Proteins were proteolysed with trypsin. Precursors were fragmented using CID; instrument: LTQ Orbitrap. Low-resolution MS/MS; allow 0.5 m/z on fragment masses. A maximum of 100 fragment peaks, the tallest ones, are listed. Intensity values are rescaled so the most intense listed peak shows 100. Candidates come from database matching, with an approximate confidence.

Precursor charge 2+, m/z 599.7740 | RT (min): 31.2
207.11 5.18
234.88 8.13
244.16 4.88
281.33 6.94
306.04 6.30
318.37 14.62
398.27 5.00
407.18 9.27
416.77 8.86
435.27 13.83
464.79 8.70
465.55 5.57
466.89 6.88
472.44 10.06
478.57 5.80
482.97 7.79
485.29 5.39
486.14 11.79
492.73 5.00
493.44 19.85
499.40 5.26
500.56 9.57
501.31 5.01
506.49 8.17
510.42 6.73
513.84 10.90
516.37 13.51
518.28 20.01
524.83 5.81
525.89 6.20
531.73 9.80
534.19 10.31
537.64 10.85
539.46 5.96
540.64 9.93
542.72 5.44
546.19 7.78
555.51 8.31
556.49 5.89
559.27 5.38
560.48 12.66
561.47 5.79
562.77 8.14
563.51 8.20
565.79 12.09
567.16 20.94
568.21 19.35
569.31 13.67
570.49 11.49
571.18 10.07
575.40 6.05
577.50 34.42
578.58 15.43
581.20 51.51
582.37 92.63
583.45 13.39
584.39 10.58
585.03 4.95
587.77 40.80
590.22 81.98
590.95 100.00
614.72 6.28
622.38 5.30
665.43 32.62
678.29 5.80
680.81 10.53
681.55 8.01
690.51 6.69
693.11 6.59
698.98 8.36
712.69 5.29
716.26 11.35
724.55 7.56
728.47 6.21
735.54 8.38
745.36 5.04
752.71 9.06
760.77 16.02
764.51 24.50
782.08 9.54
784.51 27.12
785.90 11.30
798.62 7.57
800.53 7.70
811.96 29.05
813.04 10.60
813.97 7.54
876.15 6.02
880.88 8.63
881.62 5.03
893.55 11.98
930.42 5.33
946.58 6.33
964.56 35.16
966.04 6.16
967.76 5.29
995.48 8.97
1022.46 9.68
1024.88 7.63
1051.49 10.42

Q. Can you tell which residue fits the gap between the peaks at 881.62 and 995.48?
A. Difference 113.86, in line with asparagine (N) (residue mass 114.04).

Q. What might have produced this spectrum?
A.
- SFAEVM[+15.9949]AENGK (confident)

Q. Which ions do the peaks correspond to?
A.
318.37 → y3 +NGK
518.28 → y5 +AE
665.43 → y6 +M[+15.9949]
764.51 → y7 +V
893.55 → y8 +E
964.56 → y9 +A
482.97 → y9(2+)
435.27 → b4
681.55 → b6 +VM[+15.9949]
881.62 → b8 +AE
995.48 → b9 +N
946.58 → y9-H2O
516.37 → b5-H2O
590.95 → prec-H2O(2+)

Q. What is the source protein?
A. Alkyldihydroxyacetonephosphate synthase (O97157), residues 469 to 479.

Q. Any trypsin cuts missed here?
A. No missed cleavages.